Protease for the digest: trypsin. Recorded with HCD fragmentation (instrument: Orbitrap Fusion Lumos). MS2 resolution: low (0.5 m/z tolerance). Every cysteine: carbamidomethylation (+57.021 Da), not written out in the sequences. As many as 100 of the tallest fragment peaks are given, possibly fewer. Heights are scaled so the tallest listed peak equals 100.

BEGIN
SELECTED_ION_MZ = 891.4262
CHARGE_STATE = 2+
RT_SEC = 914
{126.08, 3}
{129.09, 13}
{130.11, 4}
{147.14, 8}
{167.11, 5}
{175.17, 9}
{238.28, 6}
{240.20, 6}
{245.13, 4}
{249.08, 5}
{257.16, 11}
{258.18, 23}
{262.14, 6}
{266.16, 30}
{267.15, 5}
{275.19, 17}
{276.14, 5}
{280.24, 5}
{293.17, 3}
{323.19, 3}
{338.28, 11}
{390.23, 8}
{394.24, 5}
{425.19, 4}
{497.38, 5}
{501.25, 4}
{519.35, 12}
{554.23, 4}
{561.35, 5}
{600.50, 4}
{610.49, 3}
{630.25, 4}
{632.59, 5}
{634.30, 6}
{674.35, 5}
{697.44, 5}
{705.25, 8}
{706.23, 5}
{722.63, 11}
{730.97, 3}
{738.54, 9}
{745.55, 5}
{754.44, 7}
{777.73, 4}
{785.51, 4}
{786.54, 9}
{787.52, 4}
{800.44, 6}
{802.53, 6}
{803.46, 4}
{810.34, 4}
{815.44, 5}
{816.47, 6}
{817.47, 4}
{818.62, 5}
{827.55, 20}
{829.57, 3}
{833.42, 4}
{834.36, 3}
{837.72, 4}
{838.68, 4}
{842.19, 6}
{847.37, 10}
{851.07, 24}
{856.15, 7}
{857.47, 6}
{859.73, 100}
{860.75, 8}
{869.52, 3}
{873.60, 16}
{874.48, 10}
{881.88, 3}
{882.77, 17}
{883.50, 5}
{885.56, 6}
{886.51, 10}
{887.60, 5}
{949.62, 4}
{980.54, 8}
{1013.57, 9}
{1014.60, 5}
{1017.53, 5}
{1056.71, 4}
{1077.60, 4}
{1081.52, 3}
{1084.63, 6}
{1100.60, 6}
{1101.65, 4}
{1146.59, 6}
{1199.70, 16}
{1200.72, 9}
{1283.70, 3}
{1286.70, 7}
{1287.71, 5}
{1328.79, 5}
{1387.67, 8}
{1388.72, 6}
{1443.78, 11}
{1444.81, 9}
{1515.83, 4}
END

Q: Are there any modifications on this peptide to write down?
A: Affirmative: oxidation on M2.

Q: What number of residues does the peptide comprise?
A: Length: 14 residues.

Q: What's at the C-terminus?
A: Lysine, K.

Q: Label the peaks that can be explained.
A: y1 +K at 147.14 | y2 +Q at 275.19 | y3 +D at 390.23 | y4 +E at 519.35 | y5 +D at 634.30 | y6 +A at 705.25 | y7 +Q at 833.42 | y8 +F at 980.54 | b4 at 561.35 | b5 +I at 674.35 | b6 +Q at 802.53 | b7 +F at 949.62 | b8 +Q at 1077.60 | y2-H2O at 257.16 | y2-NH3 at 258.18 | y4-H2O at 501.25 | y7-H2O at 815.44 | b6-NH3 at 785.51 | a1 or y1-H2O at 129.09 | p-H2O++ at 882.77 | y6 M+1 at 706.23

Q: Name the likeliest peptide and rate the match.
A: RM[Oxidation]KEIQFQADEDQK (99%)

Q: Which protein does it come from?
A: Myosin heavy chain (A0A913XA98), residues 1832 to 1845 (other genes whose proteins hold it: 1).

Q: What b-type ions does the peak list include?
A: b4, b5, b6, b7 and b8.